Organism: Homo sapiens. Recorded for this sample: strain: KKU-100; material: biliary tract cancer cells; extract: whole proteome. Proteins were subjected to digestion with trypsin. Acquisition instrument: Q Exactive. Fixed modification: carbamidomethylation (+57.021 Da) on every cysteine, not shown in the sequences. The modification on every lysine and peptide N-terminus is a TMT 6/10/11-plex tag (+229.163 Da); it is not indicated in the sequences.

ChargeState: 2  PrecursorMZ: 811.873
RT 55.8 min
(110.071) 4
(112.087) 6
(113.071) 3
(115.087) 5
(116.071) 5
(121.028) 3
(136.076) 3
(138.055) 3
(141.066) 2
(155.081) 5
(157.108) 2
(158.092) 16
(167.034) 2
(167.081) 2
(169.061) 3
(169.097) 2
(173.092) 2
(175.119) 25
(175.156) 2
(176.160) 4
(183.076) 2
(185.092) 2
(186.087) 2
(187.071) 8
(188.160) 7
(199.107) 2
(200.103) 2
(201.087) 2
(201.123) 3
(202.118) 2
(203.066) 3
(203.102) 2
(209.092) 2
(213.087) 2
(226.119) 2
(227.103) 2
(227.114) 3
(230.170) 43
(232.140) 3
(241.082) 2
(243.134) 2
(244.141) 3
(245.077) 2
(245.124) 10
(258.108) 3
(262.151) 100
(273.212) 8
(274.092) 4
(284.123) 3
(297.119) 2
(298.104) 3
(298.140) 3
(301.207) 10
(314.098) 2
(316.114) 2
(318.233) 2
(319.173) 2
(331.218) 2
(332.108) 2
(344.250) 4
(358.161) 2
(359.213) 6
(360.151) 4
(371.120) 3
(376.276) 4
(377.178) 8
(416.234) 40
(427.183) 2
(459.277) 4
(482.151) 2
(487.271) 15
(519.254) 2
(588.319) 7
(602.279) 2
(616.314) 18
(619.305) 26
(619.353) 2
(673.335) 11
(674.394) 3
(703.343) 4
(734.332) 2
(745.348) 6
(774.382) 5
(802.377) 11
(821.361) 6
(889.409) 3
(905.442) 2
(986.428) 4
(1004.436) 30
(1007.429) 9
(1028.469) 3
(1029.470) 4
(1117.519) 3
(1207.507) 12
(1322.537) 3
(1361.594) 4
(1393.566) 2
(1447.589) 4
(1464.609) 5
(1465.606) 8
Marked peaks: [(175.119, "y1 +R"), (262.151, "y2 +S"), (377.178, "y3 +N(deam)"), (619.305, "y5 +LE"), (734.332, "y6 +D"), (821.361, "y7 +S"), (1007.429, "y9 +GE"), (1207.507, "y11 +AE"), (1322.537, "y12 +D"), (301.207, "b1 +A"), (416.234, "b2 +D"), (487.271, "b3 +A"), (616.314, "b4 +E"), (673.335, "b5 +G"), (802.377, "b6 +E"), (889.409, "b7 +S"), (1004.436, "b8 +D"), (1117.519, "b9 +L"), (1361.594, "b11 +EN(deam)"), (157.108, "y1-18"), (158.092, "y1-17"), (244.141, "y2-18"), (245.124, "y2-17"), (360.151, "y3-17"), (602.279, "y5-17"), (986.428, "b8-18"), (273.212, "a1"), (459.277, "a3"), (588.319, "a4"), (774.382, "a6"), (173.092, "int. AE-28"), (183.076, "int. AE-18"), (187.071, "int. DA"), (201.087, "int. AE"), (203.066, "int. SD"), (243.134, "int. LE"), (245.077, "int. EN(deam)"), (258.108, "int. AEG"), (298.104, "int. DAE-18"), (314.098, "int. ESD-18"), (316.114, "int. DAE"), (332.108, "int. ESD"), (358.161, "int. DLE"), (112.087, "imm R-17"), (230.170, "tag ion")]
Ranking:
1) ADAEGESDLEN(deam)SR, 0.99
Modified residues: deamidation on N11
Calculated monoisotopic mass: 1621.7270 Da
Order not fixed by the main ion series: none